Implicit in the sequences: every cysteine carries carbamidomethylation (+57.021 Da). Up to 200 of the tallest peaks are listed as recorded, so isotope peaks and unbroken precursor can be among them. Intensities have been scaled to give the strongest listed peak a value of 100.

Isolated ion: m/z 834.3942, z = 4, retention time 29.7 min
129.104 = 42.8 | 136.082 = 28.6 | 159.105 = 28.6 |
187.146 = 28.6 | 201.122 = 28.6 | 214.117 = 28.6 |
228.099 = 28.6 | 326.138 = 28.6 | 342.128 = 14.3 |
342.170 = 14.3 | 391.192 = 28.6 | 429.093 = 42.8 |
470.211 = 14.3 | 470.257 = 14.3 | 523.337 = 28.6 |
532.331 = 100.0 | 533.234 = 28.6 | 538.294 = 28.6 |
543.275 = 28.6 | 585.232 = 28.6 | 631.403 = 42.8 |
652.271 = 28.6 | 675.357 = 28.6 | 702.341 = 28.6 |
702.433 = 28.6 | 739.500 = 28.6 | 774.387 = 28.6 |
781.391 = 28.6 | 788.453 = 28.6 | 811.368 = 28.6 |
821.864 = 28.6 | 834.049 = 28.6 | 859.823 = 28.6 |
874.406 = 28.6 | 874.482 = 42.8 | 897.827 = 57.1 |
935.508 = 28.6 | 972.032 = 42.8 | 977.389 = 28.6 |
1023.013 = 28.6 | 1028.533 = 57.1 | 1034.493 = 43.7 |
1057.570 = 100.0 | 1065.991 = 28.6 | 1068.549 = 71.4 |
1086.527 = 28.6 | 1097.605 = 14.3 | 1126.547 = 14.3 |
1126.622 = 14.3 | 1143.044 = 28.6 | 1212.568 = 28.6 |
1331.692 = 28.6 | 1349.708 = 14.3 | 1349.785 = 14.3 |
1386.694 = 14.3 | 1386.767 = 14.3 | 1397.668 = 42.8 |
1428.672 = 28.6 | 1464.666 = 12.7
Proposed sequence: RMHLPGEDTYWQQGISACAVCDGAVPIFR (0.90)
Mods: only the fixed ones
Elemental formula: C145H220N42O43S3
Calculated mass: 3333.5482 Da
Mass error: -0.1 ppm
Bond coverage: 8 of 28
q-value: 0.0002
Order taken from the database: R1-L4, P5-Q13, G14-C18, A19-V20, D22-G23, P26-R29
Peak labels: 532.331 -> y4, 538.294 -> b4, 631.403 -> y5, 702.433 -> y6, 821.864 -> b13^2, 874.482 -> y8, 1034.493 -> y9, 1065.991 -> b18^2

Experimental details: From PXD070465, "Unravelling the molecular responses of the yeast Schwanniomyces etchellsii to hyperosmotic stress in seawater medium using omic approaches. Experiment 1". Conditions of this sample: organism: Schwanniomyces etchellsii; strain: CECT 11406; material: yeast cells. Digestion of the proteins employed trypsin. Instrument used: TripleTOF 6600+.